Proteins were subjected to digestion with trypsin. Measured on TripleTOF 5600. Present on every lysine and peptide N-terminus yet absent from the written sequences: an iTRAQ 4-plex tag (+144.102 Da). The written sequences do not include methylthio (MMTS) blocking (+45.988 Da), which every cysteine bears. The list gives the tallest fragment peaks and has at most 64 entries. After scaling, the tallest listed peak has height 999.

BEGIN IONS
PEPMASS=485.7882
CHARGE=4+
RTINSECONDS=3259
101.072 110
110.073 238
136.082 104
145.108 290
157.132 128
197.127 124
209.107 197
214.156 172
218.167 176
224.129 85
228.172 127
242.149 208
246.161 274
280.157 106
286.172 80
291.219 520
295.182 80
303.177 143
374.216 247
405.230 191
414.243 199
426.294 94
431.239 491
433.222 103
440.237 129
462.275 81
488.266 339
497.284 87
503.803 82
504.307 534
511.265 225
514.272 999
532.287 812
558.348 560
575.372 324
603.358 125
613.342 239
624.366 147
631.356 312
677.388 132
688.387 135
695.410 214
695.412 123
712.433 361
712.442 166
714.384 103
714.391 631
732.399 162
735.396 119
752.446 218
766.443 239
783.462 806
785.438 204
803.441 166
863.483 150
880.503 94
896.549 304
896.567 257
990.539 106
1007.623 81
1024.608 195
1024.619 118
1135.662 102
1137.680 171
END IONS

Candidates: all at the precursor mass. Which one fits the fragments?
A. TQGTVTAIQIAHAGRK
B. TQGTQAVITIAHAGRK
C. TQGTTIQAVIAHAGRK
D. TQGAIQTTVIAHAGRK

A: TQGTVTAIQIAHAGRK. Counting the matched b and y ions gives 14 for A, 9 for B, 9 for C and 8 for D.

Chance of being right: 99%
Annotation:
- 101.07: immonium Q
- 110.07: immonium H
- 145.11: intact tag
- 214.16: internal-IQ-CO
- 242.15: internal-IQ
- 246.16: b1
- 291.22: y1
- 374.22: b2
- 431.24: b3
- 504.31: y8-NH3^2
- 514.27: b4-H2O
- 532.29: b4
- 558.35: y4-NH3
- 575.37: y4
- 603.36: a5
- 613.34: b5-H2O
- 631.36: b5
- 695.41: y5-NH3
- 712.43: y5
- 714.39: b6-H2O
- 732.40: b6
- 766.44: y6-NH3
- 783.46: y6
- 785.44: b7-H2O
- 803.44: b7
- 896.55: y7
- 1024.61: y8
- 1137.68: y9